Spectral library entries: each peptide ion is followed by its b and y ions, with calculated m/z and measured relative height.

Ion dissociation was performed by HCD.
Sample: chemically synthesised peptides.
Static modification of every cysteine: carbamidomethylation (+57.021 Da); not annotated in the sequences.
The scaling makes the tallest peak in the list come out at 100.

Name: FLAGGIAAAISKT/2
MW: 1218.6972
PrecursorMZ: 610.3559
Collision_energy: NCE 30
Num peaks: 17
120.066 26 y1+
248.160 9 y2+
261.160 85 b2+
332.197 14 b3+
335.193 20 y3+
389.218 3 b4+
446.240 4 b5+
448.277 10 y4+
519.314 11 y5+
590.351 11 y6+
661.388 30 y7+
772.435 9 b9+
774.472 5 y8+
831.493 11 y9+
888.515 34 y10+
959.552 100 y11+
1072.636 4 y12+

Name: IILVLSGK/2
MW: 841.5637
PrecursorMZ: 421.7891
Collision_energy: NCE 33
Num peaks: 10
147.113 11 y1+
204.134 24 y2+
227.175 40 b2+
291.166 77 y3+
340.259 4 b3+
404.250 67 y4+
439.328 1 b4+
503.319 35 y5+
616.403 100 y6+
729.487 19 y7+

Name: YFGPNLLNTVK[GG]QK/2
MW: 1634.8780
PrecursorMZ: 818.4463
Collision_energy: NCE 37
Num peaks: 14
147.113 7 y1+
275.171 17 y2+
311.139 17 b2+
368.160 6 b3+
517.309 100 y3+
616.378 23 y4+
681.364 4 b11++
717.425 34 y5+
831.468 62 y6+
944.552 52 y7+
1057.636 16 y8+
1171.679 10 y9+
1268.732 4 y10+
1325.754 6 y11+

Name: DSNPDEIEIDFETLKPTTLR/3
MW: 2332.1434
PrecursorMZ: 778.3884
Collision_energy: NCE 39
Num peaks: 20
175.119 21 y1+
203.066 9 b2+
288.203 2 y2+
389.251 2 y3+
465.293 2 y8++
490.298 5 y4+
587.351 100 y5+
603.348 10 y10++
660.862 10 y11++
715.446 39 y6+
717.404 9 y12++
781.925 7 y13++
828.530 25 y7+
838.467 2 y14++
929.578 35 y8+
1058.620 26 y9+
1205.689 26 y10+
1320.716 30 y11+
1433.800 14 y12+
1562.842 9 y13+

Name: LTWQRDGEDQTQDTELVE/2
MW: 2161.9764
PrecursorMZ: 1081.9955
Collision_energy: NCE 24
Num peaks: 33
148.060 3 y1+
215.139 2 b2+
247.129 13 y2+
360.213 9 y3+
489.255 5 y4+
529.277 3 b4+
590.303 4 y5+
665.805 2 b11++
685.378 7 b5+
705.330 2 y6+
729.834 5 b12++
787.348 14 b13++
800.405 6 b6+
833.389 4 y7+
837.871 19 b14++
857.426 4 b7+
881.890 2 y15++
902.393 100 b15++
934.436 5 y8+
958.935 96 b16++
974.930 8 y16++
986.469 16 b8+
1008.469 51 b17++
1062.495 2 y9+
1101.496 10 b9+
1177.522 1 y10+
1229.555 14 b10+
1330.602 9 b11+
1458.661 11 b12+
1573.688 8 b13+
1634.714 2 y14+
1674.735 4 b14+
1803.778 6 b15+

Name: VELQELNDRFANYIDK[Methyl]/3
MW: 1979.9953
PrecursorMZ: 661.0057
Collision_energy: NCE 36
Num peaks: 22
161.128 34 y1+
229.118 70 b2+
276.155 25 y2+
342.202 2 b3+
389.239 9 y3+
520.780 16 y8++
552.303 7 y4+
578.293 4 y9++
635.315 16 y10++
666.346 7 y5+
691.857 34 y11++
737.383 6 y6+
756.378 56 y12++
820.407 61 y13++
876.949 100 y14++
884.451 8 y7+
941.457 40 b8+
1040.552 7 y8+
1269.622 4 y10+
1382.706 1 y11+
1511.749 2 y12+
1592.770 4 b13+